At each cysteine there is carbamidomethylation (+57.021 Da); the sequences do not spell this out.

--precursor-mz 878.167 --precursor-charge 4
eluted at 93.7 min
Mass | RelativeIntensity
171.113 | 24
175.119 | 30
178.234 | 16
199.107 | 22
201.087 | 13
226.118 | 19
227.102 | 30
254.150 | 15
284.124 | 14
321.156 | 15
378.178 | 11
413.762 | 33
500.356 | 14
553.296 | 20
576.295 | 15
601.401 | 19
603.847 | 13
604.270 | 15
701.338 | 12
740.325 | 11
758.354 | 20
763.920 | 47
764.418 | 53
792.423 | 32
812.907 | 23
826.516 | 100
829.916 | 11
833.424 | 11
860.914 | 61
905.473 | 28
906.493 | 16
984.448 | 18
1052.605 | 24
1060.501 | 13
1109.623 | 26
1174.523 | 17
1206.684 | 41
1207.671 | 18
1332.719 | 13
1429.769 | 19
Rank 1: GLEPGVFTLAEEDDEPEGPPGS[Phospho]PGPEPQTVLLR
How sure: 0.90
Modified residues: phosphorylation on S22 | Elemental formula: C151H234N37O57P | Matched intensity: 71% | Bonds covered: 10 of 32 | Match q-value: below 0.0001 | From protein: Anoctamin-8 (Ano8, Q6PB70) | Residues: 644-676 | Neutral mass: 3508.639 Da | Residues whose order the peaks leave open: G1-L2, E3-V6, F7-G18, P19-S22, P25-E26, P27-Q28, V30-L32
Ions assigned:
- 826.52: y7
- 764.42: y15-H3PO4²⁺ isotope
- 763.92: y15-H3PO4²⁺
- 1206.68: y11
- 413.76: y7²⁺
- 792.42: y16-H3PO4²⁺
- 227.10: int(EP)
- 175.12: y1
- 905.47: y18-H3PO4²⁺
- 1109.62: y10
- 1052.61: y9
- 171.11: b2
- 812.91: y15²⁺
- 199.11: int(EP-CO)
- 553.30: b6
- 601.40: y5
- 226.12: int(PQ)
- 1429.77: y14-H3PO4
- 254.15: int(PGV)
- 500.36: y4
- 284.12: int(EPG)
- 603.85: y11²⁺
- 1332.72: y13-H3PO4
- 201.09: int(AE)

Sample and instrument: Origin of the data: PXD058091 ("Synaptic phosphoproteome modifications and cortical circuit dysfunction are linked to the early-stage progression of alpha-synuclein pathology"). The sample was taken from Mus musculus. Sample details: strain: C57; material: sensorimotor cortex homogenate; treatment: alpha-synuclein preformed fibrils; time: 3 months post-injection; extract: phosphopeptide enrichment (PolyMAC). Protein cleavage by trypsin. Mass spectrometer Orbitrap Fusion Lumos, fragmentation HCD.